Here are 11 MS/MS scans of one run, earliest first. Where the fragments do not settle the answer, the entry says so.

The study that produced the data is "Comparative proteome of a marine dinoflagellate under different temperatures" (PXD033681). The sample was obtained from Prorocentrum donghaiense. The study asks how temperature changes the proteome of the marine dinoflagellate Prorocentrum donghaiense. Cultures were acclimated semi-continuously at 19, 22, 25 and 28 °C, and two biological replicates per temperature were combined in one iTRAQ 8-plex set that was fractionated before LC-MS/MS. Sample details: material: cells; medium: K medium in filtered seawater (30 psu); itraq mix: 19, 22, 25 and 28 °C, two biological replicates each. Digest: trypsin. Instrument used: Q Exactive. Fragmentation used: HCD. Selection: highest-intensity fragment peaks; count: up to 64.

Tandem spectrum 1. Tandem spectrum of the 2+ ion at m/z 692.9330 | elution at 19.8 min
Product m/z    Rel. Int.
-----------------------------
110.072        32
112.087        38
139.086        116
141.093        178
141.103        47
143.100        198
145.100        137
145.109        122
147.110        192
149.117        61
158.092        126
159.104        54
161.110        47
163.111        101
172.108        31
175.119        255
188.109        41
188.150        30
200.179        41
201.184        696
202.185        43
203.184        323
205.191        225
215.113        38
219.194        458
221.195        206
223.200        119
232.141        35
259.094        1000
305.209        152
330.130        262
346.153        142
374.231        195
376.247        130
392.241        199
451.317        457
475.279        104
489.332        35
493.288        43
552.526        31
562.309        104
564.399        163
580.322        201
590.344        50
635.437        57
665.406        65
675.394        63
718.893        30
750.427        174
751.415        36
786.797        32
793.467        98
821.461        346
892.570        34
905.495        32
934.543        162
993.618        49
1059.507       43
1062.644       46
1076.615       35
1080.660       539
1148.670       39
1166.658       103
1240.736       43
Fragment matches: 451.317 [y1 +K[+304.2054]], 564.399 [y2 +I], 635.437 [y3 +A], 892.570 [y6 +SLG], 993.618 [y7 +T], 392.241 [b1 +[+304.2054]-S], 493.288 [b2 +T], 580.322 [b3 +S], 750.427 [b5 +LG], 821.461 [b6 +A], 934.543 [b7 +I], 475.279 [b2-18], 562.309 [b3-18], 675.394 [b4-18], 793.467 [a6], 305.209 [tag ion]
First choice: [+304.2054]-STSLGAIK[+304.2054], 50%; [+304.2054]-STSLGALK[+304.2054], 50%
The I/L forms fit the peaks equally well.
Neutral mass: 1383.851 Da

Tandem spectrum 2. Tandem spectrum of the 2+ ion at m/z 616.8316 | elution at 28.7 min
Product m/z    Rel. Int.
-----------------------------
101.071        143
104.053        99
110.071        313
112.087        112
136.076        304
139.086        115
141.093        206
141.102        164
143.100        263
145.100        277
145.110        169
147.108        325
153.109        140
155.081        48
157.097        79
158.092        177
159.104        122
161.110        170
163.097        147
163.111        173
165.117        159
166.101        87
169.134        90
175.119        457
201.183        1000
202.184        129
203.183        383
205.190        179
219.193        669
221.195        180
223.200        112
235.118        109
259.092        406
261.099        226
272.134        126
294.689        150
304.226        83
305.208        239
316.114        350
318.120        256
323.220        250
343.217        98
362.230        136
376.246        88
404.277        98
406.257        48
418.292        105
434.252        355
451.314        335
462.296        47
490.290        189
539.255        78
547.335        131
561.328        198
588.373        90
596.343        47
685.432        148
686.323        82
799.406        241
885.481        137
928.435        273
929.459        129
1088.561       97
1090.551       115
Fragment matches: 175.119 [y1 +R], 539.255 [y4 +SYN], 686.323 [y5 +F], 799.406 [y6 +L], 434.252 [b1 +[+304.2054]-E], 547.335 [b2 +L], 158.092 [y1-17], 272.134 [y2-17], 406.257 [a1], 112.087 [immonium R-17], 136.076 [immonium Y]
First choice: [+304.2054]-ELFSYNR, 95%
Molecular formula: C49[13C]7H85N14[15N]O16 | Monoisotopic mass: 1231.6504 Da | Cleavages seen: 4 of 6 | Neutral mass: 1231.649 Da

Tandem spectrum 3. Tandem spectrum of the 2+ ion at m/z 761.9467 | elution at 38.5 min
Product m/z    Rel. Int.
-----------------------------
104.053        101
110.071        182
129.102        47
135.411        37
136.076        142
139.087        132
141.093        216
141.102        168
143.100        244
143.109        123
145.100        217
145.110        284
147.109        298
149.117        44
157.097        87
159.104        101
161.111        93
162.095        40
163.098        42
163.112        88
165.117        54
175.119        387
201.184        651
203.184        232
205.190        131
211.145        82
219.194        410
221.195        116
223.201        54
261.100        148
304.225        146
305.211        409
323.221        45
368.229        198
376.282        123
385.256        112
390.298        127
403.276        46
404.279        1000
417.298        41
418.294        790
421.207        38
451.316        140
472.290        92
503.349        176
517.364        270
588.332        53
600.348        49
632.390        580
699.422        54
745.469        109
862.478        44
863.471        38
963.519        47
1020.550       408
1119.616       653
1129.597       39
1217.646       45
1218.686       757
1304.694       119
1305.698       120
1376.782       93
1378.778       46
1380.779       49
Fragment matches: 175.119 [y1 +R], 385.256 [y3 +PL], 472.290 [y4 +S], 600.348 [y5 +Q], 699.422 [y6 +V], 862.478 [y7 +Y], 963.519 [y8 +T], 1020.550 [y9 +G], 1119.616 [y10 +V], 404.279 [b1 +[+304.2054]-V], 503.349 [b2 +V], 368.229 [y3-17], 1218.686 [b9-17], 376.282 [a1], 421.207 [int. VGTY], 136.076 [immonium Y], 305.211 [tag ion]
First choice: [+304.2054]-VVGTYVQSPLR, 99%
Molecular formula: C62[13C]7H115N18[15N]O19 | Monoisotopic mass: 1521.8822 Da | Cleavages seen: 9 of 10 | Neutral mass: 1521.879 Da

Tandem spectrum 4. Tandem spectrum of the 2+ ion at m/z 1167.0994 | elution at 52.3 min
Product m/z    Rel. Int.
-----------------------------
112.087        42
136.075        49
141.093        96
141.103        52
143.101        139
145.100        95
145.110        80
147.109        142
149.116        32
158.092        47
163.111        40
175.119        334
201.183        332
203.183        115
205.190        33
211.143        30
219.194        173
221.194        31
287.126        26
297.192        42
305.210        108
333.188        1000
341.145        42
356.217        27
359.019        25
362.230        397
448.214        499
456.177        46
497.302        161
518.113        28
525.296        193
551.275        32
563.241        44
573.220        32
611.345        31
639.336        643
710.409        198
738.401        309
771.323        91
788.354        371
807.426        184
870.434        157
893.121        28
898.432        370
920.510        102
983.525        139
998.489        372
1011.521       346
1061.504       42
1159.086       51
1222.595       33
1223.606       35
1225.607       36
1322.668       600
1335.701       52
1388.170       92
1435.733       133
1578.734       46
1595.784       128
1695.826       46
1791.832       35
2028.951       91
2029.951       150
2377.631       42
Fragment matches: 175.119 [y1 +R], 333.188 [y3 +GT], 448.214 [y4 +D], 563.241 [y5 +D], 788.354 [y7 +PQ], 998.489 [y9 +PL], 1225.607 [y12 +GGL], 1322.668 [y13 +P], 1595.784 [y15 +C[+57.0215]L], 362.230 [b1 +[+304.2054]-G], 525.296 [b2 +Y], 639.336 [b3 +N], 738.401 [b4 +V], 898.432 [b5 +C[+57.0215]], 1011.521 [b6 +L], 1335.701 [b10], 158.092 [y1-17], 771.323 [y7-17], 497.302 [a2], 611.345 [a3], 710.409 [a4], 983.525 [a6], 211.143 [int. LP], 341.145 [int. PQD], 112.087 [immonium R-17], 136.075 [immonium Y], 305.210 [tag ion]
First choice: [+304.2054]-GYNVC[+57.0215]LPGGLPLPQDDGTR, 99%
Molecular formula: C94[13C]7H161N28[15N]O32S | Monoisotopic mass: 2332.1788 Da | Cleavages seen: 13 of 18 | Neutral mass: 2332.184 Da

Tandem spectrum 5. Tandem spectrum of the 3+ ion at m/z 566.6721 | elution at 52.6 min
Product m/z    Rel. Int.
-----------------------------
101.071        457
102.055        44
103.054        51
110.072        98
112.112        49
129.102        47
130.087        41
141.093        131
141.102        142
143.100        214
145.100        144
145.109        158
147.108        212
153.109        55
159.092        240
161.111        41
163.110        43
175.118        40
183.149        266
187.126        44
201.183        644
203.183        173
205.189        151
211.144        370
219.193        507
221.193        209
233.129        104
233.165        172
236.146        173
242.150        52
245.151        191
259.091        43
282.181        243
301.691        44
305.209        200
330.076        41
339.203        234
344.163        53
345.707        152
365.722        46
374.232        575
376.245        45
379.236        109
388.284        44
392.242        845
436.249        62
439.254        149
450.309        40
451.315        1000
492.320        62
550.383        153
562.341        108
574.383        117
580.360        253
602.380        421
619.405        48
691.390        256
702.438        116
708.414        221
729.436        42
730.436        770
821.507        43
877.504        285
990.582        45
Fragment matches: 451.315 [y1 +K[+304.2054]], 580.360 [y2 +E], 708.414 [y3 +Q], 821.507 [y4 +L], 392.242 [b1 +[+304.2054]-S], 602.380 [b3 +PL], 730.436 [b4 +Q], 877.504 [b5 +F], 990.582 [b6 +L], 562.341 [y2-18], 691.390 [y3-17], 345.707 [y3-18^2], 574.383 [a3], 702.438 [a4], 339.203 [int. PLQ], 101.071 [immonium Q], 102.055 [immonium E], 305.209 [tag ion]
First choice: [+304.2054]-SPLQFLQEK[+304.2054], 99%
Molecular formula: C64[13C]14H128N18[15N]2O21 | Monoisotopic mass: 1696.9973 Da | Cleavages seen: 7 of 8 | Neutral mass: 1696.994 Da

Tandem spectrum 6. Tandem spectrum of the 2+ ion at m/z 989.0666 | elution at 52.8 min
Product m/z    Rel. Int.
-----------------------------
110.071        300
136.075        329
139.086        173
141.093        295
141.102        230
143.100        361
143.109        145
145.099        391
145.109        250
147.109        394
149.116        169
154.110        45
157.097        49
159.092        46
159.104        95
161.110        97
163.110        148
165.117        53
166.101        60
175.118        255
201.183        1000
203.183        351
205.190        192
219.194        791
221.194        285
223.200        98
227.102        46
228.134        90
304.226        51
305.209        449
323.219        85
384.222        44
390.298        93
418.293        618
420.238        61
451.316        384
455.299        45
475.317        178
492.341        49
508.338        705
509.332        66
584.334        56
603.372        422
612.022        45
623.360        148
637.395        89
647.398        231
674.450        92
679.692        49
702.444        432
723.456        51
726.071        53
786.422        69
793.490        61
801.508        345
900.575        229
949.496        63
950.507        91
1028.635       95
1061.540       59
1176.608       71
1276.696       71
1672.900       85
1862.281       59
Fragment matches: 451.316 [y1 +K[+304.2054]], 508.338 [y2 +G], 623.360 [y3 +D], 786.422 [y4 +Y], 949.496 [y5 +Y], 1176.608 [y7 +VQ], 418.293 [b1 +[+304.2054]-I], 475.317 [b2 +G], 603.372 [b3 +Q], 702.444 [b4 +V], 801.508 [b5 +V], 900.575 [b6 +V], 1028.635 [b7 +Q], 390.298 [a1], 674.450 [a4], 384.222 [int. GQVV], 136.075 [immonium Y], 305.209 [tag ion]
First choice: [+304.2054]-IGQVVVQYYDGK[+304.2054], 99%
Molecular formula: C77[13C]14H145N21[15N]2O25 | Monoisotopic mass: 1976.1192 Da | Cleavages seen: 11 of 11 | Neutral mass: 1976.119 Da

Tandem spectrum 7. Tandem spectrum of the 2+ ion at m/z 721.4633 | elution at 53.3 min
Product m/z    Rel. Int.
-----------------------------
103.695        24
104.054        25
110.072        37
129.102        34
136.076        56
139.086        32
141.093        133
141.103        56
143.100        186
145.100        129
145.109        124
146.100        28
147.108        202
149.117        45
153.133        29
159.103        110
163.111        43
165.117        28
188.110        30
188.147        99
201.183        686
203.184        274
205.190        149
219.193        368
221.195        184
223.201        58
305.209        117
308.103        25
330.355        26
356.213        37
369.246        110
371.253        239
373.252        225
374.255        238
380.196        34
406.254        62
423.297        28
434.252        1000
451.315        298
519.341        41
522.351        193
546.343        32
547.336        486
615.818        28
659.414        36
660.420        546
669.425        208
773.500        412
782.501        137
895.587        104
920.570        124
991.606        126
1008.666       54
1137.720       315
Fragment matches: 451.315 [y1 +K[+304.2054]], 522.351 [y2 +A], 669.425 [y3 +F], 782.501 [y4 +L], 895.587 [y5 +L], 1008.666 [y6 +I], 434.252 [b1 +[+304.2054]-E], 547.336 [b2 +I], 660.420 [b3 +L], 773.500 [b4 +L], 920.570 [b5 +F], 991.606 [b6 +A], 406.254 [a1], 519.341 [a2], 305.209 [tag ion]
First choice: [+304.2054]-EILLFAK[+304.2054], 95%
Molecular formula: C55[13C]14H116N14[15N]2O16 | Monoisotopic mass: 1440.9166 Da | Cleavages seen: 6 of 6 | Neutral mass: 1440.912 Da

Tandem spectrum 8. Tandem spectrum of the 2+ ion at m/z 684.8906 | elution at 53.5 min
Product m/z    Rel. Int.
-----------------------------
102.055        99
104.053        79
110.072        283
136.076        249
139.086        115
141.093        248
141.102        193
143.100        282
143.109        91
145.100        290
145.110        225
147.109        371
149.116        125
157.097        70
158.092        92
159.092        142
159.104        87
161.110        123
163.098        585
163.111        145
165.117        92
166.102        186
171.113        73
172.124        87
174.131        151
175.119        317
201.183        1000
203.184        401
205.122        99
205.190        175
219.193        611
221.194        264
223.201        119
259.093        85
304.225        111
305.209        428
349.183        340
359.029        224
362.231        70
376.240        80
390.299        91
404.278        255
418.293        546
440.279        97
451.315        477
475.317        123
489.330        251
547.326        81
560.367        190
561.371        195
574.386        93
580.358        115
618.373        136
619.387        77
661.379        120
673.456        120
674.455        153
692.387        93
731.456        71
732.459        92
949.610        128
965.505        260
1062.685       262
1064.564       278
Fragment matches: 175.119 [y1 +R], 349.183 [y3 +SS], 965.505 [y9], 404.278 [b1 +[+304.2054]-V], 475.317 [b2 +A], 574.386 [b3 +V], 158.092 [y1-17]
First choice: [+304.2054]-VAVLFADSSR, 90%
Molecular formula: C54[13C]7H101N16[15N]O18 | Monoisotopic mass: 1367.7716 Da | Cleavages seen: 5 of 9 | Neutral mass: 1367.767 Da

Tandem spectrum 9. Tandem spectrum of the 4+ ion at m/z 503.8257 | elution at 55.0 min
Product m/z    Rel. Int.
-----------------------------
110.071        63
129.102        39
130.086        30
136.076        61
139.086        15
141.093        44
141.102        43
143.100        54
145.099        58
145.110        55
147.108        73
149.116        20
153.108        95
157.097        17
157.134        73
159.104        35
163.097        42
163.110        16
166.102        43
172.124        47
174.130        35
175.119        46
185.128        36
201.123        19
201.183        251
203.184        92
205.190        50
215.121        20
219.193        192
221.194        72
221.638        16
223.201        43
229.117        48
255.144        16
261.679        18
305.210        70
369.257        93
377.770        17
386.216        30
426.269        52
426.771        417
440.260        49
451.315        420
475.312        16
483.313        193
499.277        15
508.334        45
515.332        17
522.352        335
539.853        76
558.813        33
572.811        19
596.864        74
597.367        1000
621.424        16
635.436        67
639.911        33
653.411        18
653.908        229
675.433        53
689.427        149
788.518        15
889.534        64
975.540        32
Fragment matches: 451.315 [y1 +K[+304.2054]], 522.352 [y2 +A], 261.679 [y2^2], 635.436 [y3 +L], 369.257 [b1^2 +[+304.2054]-K[+304.2054]], 426.771 [b2^2 +D], 483.313 [b3^2 +L], 539.853 [b4^2 +L], 597.367 [b5^2 +D], 653.908 [b6^2 +L], 689.427 [b7^2 +A], 515.332 [y7-18^2], 157.134 [int. LA-28], 185.128 [int. LA], 201.123 [int. DL-28], 229.117 [int. DL], 305.210 [tag ion]
First choice: [+304.2054]-K[+304.2054]DLLDLALAK[+304.2054], 99%
Molecular formula: C71[13C]21H162N21[15N]3O24 | Monoisotopic mass: 2011.2809 Da | Cleavages seen: 9 of 9 | Neutral mass: 2011.274 Da

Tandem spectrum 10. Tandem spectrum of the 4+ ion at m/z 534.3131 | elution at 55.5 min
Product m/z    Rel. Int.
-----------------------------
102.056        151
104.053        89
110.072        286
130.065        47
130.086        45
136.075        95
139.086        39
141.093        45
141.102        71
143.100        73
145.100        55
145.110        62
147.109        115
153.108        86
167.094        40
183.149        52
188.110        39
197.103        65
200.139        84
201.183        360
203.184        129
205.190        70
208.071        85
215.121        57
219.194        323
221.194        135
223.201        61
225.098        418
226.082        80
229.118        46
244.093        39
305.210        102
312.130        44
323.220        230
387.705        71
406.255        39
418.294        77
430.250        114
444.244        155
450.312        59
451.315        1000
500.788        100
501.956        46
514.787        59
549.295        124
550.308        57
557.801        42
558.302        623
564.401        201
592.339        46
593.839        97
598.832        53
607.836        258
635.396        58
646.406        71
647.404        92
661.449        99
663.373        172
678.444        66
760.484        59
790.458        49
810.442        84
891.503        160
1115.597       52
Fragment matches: 451.315 [y1 +K[+304.2054]], 564.401 [y2 +L], 678.444 [y3 +N], 387.705 [b5^2], 444.244 [b6^2 +I], 500.788 [b7^2 +L], 1115.597 [b8 +D], 558.302 [b8^2], 607.836 [b9^2 +V], 790.458 [y4-17], 549.295 [b8-18^2], 598.832 [b9-18^2], 102.056 [immonium E], 110.072 [immonium H], 305.210 [tag ion]
First choice: [+304.2054]-SHSTGILDVLENLK[+304.2054], 99%
Molecular formula: C80[13C]14H160N24[15N]2O29 | Monoisotopic mass: 2133.2255 Da | Cleavages seen: 8 of 13 | Neutral mass: 2133.223 Da

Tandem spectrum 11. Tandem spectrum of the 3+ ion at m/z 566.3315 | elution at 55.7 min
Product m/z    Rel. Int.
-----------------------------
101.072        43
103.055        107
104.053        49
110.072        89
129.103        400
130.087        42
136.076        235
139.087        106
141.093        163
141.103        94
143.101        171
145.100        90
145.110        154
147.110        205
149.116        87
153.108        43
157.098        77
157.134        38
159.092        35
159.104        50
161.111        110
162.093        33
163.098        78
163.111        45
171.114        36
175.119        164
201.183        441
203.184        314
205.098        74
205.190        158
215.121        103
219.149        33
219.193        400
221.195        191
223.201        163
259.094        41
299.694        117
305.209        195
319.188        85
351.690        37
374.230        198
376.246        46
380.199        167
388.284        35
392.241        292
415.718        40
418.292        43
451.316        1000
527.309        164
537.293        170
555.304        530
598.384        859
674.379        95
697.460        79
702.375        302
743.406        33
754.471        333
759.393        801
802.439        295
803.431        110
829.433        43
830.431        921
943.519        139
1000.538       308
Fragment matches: 451.316 [y1 +K[+304.2054]], 598.384 [y2 +F], 299.694 [y2^2], 697.460 [y3 +V], 754.471 [y4 +G], 392.241 [b1 +[+304.2054]-S], 555.304 [b2 +Y], 702.375 [b3 +F], 759.393 [b4 +G], 830.431 [b5 +A], 943.519 [b6 +L], 1000.538 [b7 +G], 537.293 [b2-18], 527.309 [a2], 674.379 [a3], 802.439 [a5], 129.103 [int. GV-28], 157.098 [int. GV], 171.114 [int. LG], 205.098 [int. FG], 136.076 [immonium Y], 305.209 [tag ion]
First choice: [+304.2054]-SYFGALGVFK[+304.2054], 99%
Molecular formula: C68[13C]14H125N17[15N]2O19 | Monoisotopic mass: 1695.9810 Da | Cleavages seen: 9 of 9 | Neutral mass: 1695.973 Da